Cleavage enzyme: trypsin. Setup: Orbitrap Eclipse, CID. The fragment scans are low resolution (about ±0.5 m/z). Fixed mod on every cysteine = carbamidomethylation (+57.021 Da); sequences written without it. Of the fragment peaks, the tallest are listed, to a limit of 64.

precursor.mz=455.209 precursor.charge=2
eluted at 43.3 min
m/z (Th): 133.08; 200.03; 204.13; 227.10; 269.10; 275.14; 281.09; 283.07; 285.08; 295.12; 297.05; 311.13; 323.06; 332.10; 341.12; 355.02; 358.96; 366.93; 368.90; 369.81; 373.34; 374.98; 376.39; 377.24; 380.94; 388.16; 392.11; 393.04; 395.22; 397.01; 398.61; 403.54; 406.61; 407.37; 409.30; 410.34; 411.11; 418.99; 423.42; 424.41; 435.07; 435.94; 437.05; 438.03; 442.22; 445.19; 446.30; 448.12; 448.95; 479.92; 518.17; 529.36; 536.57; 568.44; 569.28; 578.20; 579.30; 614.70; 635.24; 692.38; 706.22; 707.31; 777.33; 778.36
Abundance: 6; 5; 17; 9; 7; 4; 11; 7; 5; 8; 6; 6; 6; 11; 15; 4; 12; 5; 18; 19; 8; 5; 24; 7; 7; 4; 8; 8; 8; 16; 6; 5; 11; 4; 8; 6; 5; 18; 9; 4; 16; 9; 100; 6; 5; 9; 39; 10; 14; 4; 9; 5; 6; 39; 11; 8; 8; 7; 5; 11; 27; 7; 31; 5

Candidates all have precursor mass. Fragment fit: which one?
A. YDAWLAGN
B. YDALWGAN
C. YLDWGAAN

Best fit: C
The matched b and y ions number 3 for A, 4 for B and 10 for C.

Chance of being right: 0.95
Labelled peaks:
- y1, 133.08
- y2, 204.13
- y3, 275.14
- y4, 332.10
- b3, 392.11
- p-H2O++, 446.30
- y5, 518.17
- b4, 578.20
- b5, 635.24
- b6, 706.22
- b6 iso1, 707.31
- b7, 777.33
- b7 iso1, 778.36